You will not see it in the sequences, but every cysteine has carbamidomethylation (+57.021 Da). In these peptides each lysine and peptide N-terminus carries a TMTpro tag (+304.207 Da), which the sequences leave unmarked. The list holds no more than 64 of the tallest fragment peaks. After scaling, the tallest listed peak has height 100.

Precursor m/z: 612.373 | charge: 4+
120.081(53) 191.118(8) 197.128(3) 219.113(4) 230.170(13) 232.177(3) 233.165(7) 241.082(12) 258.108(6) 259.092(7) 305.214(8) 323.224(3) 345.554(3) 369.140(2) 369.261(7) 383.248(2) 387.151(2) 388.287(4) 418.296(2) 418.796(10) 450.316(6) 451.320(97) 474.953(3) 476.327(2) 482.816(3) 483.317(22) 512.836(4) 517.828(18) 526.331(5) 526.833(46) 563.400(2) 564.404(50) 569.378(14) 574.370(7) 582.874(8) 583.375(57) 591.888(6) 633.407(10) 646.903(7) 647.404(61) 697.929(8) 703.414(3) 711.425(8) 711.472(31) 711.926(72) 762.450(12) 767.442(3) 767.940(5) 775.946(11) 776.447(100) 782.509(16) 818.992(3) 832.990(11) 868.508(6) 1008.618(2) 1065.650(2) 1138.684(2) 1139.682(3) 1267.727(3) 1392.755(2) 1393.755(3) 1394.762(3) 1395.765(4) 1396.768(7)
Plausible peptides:
1) KVESLQEEIAFLK (99%)
Formula: C94[13C]21H191N19[15N]6O31
Intensity explained: 80%
Backbone bonds with an ion: 12 of 12
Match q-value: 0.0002
Species: Mus musculus
Precursor neutral mass: 2445.463 Da
What each peak is: 120.08 is F immonium, 191.12 is int(AF-CO), 219.11 is int(AF), 241.08 is int(EE-H2O), 258.11 is int(QE), 259.09 is int(EE), 305.21 is whole tag, 369.14 is int(QEE-H2O), 369.26 is b1 2+, 383.25 is y4-NH3 2+, 387.15 is int(QEE), 418.80 is b2 2+, 451.32 is y1, 483.32 is b3 2+, 517.83 is b4-H2O 2+, 526.83 is b4 2+, 564.40 is y2, 574.37 is b5-H2O 2+, 583.38 is b5 2+, 647.40 is b6 2+, 703.41 is b7-NH3 2+, 711.47 is y3, 711.93 is b7 2+, 767.44 is b8-H2O 2+, 767.94 is b8-NH3 2+, 776.45 is b8 2+, 782.51 is y4, 832.99 is b9 2+, 868.51 is b10 2+

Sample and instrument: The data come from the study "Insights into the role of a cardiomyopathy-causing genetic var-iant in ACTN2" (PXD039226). Sample origin: Mus musculus. Conditions of this sample: strain: C57BL/6J; material: embryonic heart ventricle; time: embryonic day 15.5; multiplexed genotypes: wild type and homozygous Actn2 p.Met228Thr (6 each). enzyme=trypsin. The instrument used was Q Exactive HF.